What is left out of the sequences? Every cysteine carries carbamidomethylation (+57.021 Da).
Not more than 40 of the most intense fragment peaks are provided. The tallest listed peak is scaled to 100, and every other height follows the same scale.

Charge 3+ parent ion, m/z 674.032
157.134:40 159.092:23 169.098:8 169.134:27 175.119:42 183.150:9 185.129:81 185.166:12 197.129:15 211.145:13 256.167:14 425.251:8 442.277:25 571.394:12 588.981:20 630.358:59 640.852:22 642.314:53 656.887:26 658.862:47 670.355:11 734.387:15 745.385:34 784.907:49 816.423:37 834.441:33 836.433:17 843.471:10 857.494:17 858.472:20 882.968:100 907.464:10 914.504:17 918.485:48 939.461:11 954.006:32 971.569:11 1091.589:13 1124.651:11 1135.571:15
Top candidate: no reliable match
Observed mass: 2019.074 Da

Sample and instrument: The analysed material came from Chlamydomonas reinhardtii. Peptides were generated by digestion with trypsin. Instrument for these spectra: Orbitrap Exploris 480.